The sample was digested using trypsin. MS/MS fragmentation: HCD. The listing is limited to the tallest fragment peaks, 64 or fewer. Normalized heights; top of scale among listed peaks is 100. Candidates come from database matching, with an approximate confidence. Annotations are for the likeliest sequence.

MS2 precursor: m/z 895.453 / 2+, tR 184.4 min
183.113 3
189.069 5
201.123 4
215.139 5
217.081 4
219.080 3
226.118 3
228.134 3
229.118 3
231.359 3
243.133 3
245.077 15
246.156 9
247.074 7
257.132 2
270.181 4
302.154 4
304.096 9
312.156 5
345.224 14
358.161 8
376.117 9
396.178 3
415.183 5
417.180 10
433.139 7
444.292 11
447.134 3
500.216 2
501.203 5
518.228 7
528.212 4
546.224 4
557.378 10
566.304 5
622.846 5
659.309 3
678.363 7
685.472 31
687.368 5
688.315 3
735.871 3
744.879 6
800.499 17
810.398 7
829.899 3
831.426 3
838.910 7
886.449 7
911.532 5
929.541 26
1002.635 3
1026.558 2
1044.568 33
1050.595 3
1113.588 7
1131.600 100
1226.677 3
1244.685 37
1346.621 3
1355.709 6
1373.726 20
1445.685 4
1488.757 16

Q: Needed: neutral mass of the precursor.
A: The neutral mass is 1788.891 Da, from (m/z − 1.00728) × 2.

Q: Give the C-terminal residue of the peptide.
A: Arginine, R.

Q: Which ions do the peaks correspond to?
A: 246.156 y2, 345.224 y3, 444.292 y4, 557.378 y5, 685.472 y6, 800.499 y7, 929.541 y8, 1044.568 y9, 1131.600 y10, 566.304 y10^2, 1244.685 y11, 622.846 y11^2, 1373.726 y12, 687.368 y12^2, 1488.757 y13, 744.879 y13^2, 810.398 y14^2, 838.910 y15^2, 302.154 b3, 417.180 b4, 546.224 b5, 659.309 b6, 1346.621 b12, 1445.685 b13, 911.532 y8-18, 1026.558 y9-18, 1113.588 y10-18, 1226.677 y11-18, 1355.709 y12-18, 678.363 y12-18^2, 735.871 y13-18^2, 829.899 y15-18^2, 528.212 b5-18, 518.228 a5, 886.449 prec-18^2, 183.113 int LS-18, 189.069 int GM, 201.123 int LS, 215.139 int EL-28, 217.081 int DE-28, 219.080 int MD-28, 243.133 int EL, 245.077 int DE, 247.074 int MD, 270.181 int VVA, 304.096 int GMD, 358.161 int DEL, 376.117 int MDE, 433.139 int GMDE, 447.134 int SDED

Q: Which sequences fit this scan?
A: LGMDELSDEDKLVVAR [99%]

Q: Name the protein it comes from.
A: ATP synthase subunit beta 2 (atpD2, Q8KAC9), residues 380 to 395.

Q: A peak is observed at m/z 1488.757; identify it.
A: m/z 1488.757 represents y13, namely the last 13 residues (DELSDEDKLVVAR), charge 1+.

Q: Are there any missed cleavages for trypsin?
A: 1, on the C-terminal side of K11.

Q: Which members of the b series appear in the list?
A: b3, b4, b5, b6, b12 and b13.